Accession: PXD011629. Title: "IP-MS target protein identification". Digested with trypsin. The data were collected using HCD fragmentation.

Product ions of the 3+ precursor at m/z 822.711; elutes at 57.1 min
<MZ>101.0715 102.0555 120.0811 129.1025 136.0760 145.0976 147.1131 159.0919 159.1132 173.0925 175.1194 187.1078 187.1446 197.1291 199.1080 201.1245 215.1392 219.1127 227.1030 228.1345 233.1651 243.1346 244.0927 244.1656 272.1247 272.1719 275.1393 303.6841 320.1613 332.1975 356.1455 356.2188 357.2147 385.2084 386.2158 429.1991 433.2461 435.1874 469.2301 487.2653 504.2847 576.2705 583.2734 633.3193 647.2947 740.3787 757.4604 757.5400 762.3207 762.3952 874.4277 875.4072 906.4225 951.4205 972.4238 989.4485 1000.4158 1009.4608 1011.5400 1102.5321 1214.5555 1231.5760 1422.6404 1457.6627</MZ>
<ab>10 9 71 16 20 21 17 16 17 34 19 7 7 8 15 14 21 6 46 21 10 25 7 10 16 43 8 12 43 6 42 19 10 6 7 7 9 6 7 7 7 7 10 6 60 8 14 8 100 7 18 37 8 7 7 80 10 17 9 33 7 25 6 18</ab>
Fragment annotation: y1 at 175.1194, y2 at 272.1719, y3 at 386.2158, y4 at 487.2653, y5 at 647.2947, y6 at 762.3207, y7 at 875.4072, y8 at 989.4485, y9 at 1102.5321, y10 at 1231.5760, y12 at 1457.6627, b2 at 173.0925, b3 at 320.1613, b4 at 433.2461, b5 at 504.2847, b6 at 633.3193, b9 at 1009.4608, y7-H2O(2+) at 429.1991, y8-NH3 at 972.4238, y10-NH3 at 1214.5555, a2 at 145.0976, int PE-CO at 199.1080, int EI-CO at 215.1392, int AF at 219.1127, int PE at 227.1030, int IN at 228.1345, int EI at 243.1346, int AFL at 332.1975, int PEE at 356.1455, int PEEI at 469.2301, int PEEIN at 583.2734, Imm-E at 102.0555, Imm-F at 120.0811
Best candidate: TAFLAEDFNPEEINLDC(cam)TNPR (confidence 99%)
Formula: C106H160N28O38S
Calculated monoisotopic mass: 2465.1169 Da
Intensity explained: 72%
Backbone bonds with an ion: 16 of 20
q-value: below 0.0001
Protein's organism: Homo sapiens